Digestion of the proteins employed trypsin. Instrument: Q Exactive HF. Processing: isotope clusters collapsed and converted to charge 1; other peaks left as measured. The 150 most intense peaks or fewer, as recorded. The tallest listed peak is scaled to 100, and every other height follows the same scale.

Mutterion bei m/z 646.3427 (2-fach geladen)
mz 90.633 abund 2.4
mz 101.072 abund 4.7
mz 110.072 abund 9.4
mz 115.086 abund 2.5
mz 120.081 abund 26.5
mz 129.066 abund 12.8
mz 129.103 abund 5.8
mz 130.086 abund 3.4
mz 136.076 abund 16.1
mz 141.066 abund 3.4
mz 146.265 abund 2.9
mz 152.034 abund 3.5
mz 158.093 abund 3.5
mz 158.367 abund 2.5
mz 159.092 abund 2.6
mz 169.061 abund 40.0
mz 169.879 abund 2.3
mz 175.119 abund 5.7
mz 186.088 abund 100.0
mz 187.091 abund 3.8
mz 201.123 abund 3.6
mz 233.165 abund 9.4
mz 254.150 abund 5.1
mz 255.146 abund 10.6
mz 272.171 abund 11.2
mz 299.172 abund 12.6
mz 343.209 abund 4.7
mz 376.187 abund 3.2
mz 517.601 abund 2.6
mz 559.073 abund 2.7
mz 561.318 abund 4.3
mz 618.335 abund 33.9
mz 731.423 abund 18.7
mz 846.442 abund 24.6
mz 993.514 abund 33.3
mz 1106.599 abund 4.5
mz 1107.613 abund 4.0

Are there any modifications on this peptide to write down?
No, none to report.

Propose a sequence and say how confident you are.
1) GQIFDIGAFAPR (0.99)

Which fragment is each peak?
Q immonium 101.072, F immonium 120.081, int GA 129.066, a2 158.093, b2-17 169.061, y1 175.119, b2 186.088, b2 13C 187.091, y2-17 255.146, y2 272.171, b3 299.172, y3 343.209, int IFD 376.187, y5 561.318, y6 618.335, y7 731.423, y8 846.442, y9 993.514, y10 1106.599

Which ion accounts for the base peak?
m/z 186.088, ion b2, the first 2 residues (GQ), charge 1+.